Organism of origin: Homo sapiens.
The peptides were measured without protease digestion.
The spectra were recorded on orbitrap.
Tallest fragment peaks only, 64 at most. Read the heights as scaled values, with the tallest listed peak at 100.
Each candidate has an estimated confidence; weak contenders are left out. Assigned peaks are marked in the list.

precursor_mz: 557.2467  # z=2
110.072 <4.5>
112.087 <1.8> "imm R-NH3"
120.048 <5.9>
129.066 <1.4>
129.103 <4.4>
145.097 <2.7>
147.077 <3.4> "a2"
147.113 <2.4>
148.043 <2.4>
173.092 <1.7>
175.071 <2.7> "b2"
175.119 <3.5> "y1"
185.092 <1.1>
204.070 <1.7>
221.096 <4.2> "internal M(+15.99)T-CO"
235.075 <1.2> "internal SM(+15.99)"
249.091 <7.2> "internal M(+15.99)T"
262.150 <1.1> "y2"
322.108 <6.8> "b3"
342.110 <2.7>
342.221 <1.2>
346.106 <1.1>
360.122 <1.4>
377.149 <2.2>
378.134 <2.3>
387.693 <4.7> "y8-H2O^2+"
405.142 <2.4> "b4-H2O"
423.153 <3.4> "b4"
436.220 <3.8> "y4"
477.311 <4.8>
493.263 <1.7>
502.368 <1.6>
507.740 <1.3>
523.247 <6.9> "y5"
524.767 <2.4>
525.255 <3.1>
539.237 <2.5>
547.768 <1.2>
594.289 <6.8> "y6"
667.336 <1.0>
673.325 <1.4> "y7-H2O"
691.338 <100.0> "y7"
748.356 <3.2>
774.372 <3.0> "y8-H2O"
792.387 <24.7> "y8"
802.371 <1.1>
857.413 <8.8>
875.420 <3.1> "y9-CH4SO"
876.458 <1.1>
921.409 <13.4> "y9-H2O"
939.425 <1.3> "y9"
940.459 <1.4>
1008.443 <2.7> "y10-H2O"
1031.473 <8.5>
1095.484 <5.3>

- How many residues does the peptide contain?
  The peptide has 11 residues.

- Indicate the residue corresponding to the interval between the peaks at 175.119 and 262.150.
  The spacing of 87.031 matches serine (S), whose residue mass is 87.032.

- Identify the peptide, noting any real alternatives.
  SSM(+15.99)TPASSSSR (confident, 99%)

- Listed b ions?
  b2, b3 and b4.

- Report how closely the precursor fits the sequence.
  A theoretical m/z of 557.2457 puts the error at +1.8 ppm.

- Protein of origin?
  Interferon regulatory factor 2 (IRF2, P14316), residues 315 to 325.